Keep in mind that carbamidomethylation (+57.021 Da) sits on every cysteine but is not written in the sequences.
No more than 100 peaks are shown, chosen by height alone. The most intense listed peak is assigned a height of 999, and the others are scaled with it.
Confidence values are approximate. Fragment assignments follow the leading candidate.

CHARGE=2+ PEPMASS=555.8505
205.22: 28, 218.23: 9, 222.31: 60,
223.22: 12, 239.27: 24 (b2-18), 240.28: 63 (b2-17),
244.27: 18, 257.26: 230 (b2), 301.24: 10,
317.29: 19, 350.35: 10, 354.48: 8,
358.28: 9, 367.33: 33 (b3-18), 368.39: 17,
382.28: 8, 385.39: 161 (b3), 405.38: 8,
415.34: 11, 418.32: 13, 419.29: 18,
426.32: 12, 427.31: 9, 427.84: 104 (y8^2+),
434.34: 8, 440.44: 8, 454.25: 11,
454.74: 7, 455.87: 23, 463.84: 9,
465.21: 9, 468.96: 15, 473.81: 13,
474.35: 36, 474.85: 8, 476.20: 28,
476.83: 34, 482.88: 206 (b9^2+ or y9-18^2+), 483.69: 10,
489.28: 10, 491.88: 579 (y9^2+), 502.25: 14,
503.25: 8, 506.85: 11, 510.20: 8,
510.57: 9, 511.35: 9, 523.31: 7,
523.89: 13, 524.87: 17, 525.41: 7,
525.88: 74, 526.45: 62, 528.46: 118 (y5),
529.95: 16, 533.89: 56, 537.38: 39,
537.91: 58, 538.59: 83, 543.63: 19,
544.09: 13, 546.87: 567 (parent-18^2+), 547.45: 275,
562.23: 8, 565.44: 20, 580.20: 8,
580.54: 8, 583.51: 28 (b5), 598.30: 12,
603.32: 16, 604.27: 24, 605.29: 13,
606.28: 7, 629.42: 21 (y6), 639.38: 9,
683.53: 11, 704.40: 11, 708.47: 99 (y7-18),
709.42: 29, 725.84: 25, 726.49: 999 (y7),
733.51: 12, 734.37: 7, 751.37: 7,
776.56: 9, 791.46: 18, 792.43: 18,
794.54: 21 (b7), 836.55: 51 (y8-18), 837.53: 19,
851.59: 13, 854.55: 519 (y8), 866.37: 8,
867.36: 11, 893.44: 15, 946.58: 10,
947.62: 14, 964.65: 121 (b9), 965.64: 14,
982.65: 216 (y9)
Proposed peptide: KKKPTPNGLK 99%
Modified residues: none
Molecular formula: C50H91N15O13
Error: -5.1 ppm
Matched intensity: 71%
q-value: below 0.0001
Protein: Uncharacterized protein (AB1Y20_013620, A0AB34IJ36)
Location: 54-63
Organism: Prymnesium parvum
Observed mass: 1109.686 Da
Residues whose order the peaks leave open: P6-N7, G8-L9

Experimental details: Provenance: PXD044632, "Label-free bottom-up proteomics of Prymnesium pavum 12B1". The biological material was derived from Prymnesium parvum. The peptides come from proteins digested with trypsin. Instrument used: Orbitrap Fusion. Fragmentation used: CID. Fragments were measured at unit resolution, so match them within 0.5 m/z.